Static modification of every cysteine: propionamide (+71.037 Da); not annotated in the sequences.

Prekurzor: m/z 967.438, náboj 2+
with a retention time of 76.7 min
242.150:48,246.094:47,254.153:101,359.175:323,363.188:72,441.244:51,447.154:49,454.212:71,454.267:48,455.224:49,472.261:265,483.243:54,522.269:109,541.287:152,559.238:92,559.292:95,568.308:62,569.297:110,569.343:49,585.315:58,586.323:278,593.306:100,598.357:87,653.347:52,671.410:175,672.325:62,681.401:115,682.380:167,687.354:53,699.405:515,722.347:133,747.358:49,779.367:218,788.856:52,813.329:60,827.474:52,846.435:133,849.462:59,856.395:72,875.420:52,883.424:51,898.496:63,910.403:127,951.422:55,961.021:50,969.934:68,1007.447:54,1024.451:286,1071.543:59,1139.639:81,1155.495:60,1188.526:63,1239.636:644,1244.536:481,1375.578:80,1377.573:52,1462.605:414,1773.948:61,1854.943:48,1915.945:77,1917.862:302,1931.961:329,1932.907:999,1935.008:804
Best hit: ACLISMGYNMGEAEFAR, very strong, 99%
Chemical formula: C82H128N22O26S3; Theoretical neutral mass: 1932.8532 Da; Backbone bonds with an ion: 12 of 16; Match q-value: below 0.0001; Precursor neutral mass: 1932.861 Da; Residues whose order the peaks leave open: A1-C2, E14-R17
Assignments: {"b2": 246.09, "b3": 359.18, "b4": 472.26, "y4": 522.27, "b5-H2O": 541.29, "b5": 559.29, "y5": 593.31, "b6-H2O": 672.33, "y6": 722.35, "b7": 747.36, "y7": 779.37, "b8": 910.40, "b9-NH3": 1007.45, "b9": 1024.45, "b10": 1155.50, "y11": 1244.54, "y12": 1375.58, "y13": 1462.61}

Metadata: The sample was prepared from Homo sapiens. Experimental condition: material: cerebral cortex; clinical group: chronic traumatic encephalopathy; extract: sarkosyl-insoluble fraction. The proteins underwent trypsin digestion. The measurements were made on timsTOF Pro.